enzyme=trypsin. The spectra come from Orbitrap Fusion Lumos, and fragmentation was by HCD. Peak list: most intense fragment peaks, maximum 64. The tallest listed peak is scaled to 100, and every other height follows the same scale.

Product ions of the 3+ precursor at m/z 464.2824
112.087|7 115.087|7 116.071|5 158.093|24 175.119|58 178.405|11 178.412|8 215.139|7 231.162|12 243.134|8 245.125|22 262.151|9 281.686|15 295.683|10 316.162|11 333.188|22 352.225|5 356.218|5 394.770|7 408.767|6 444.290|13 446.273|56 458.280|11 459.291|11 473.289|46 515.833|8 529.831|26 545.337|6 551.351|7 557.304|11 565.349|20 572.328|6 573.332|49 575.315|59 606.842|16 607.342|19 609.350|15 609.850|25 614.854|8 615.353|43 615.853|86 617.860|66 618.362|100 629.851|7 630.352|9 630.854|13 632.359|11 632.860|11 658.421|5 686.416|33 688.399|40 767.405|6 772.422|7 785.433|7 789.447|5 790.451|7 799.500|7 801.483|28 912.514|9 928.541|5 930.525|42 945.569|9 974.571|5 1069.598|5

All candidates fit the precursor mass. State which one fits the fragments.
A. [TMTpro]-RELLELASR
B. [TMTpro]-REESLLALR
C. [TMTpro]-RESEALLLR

(A)
Matched b and y fragment ions: 16 for A, 5 for B and 5 for C.

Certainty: 0.99
Peaks accounted for: 175.119 y(1) | 262.151 y(2) | 333.188 y(3) | 446.273 y(4) | 575.315 y(5) | 688.399 y(6) | 801.483 y(7) | 930.525 y(8) | 231.162 b(1)^2 | 295.683 b(2)^2 | 352.225 b(3)^2 | 408.767 b(4)^2 | 945.569 b(5) | 473.289 b(5)^2 | 529.831 b(6)^2 | 565.349 b(7)^2 | 158.093 y(1)-NH3 | 245.125 y(2)-NH3 | 316.162 y(3)-NH3 | 557.304 y(5)-H2O | 912.514 y(8)-H2O | 573.332 b(2)-NH3 | 686.416 b(3)-NH3 | 799.500 b(4)-NH3 | 928.541 b(5)-NH3 | 458.280 p-H2O^3 | 215.139 internal-EL-CO | 243.134 internal-EL | 356.218 internal-ELL | 112.087 immonium R-NH3